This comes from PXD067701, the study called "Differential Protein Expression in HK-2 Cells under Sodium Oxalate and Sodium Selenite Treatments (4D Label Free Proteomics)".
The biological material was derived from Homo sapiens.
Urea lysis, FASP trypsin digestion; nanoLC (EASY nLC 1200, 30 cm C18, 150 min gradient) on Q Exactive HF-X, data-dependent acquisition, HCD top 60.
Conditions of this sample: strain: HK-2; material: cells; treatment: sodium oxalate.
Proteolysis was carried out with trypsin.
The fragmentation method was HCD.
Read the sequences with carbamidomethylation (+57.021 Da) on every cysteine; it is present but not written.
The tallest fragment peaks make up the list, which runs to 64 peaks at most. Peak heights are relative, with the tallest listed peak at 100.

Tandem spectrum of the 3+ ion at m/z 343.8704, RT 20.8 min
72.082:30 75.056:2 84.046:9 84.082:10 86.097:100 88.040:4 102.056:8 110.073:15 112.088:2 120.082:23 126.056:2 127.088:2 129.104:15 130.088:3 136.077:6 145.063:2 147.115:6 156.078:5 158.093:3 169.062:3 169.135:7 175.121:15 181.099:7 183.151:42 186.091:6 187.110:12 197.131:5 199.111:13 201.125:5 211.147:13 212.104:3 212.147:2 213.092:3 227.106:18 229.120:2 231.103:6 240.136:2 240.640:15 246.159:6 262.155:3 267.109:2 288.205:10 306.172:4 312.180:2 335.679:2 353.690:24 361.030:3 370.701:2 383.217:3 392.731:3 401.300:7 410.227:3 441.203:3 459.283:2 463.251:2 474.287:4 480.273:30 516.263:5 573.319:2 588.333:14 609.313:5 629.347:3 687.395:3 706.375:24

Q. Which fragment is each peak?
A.
175.121  y_1
246.159  y_2
383.217  y_3
480.273  y_4
240.640  y_4++
609.313  y_5
706.375  y_6
353.690  y_6++
410.227  y_7++
211.147  b_2
392.731  b_7++
158.093  y_1-NH3
463.251  y_4-NH3
183.151  a_2
199.111  internal PE-CO
227.106  internal PE
84.046  immonium E-H2O
86.097  immonium L/I
102.056  immonium E
110.073  immonium H
112.088  immonium R-NH3

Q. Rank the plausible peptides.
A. IPLPEPHAR
Estimated probability: 0.99
Other contenders: none in contention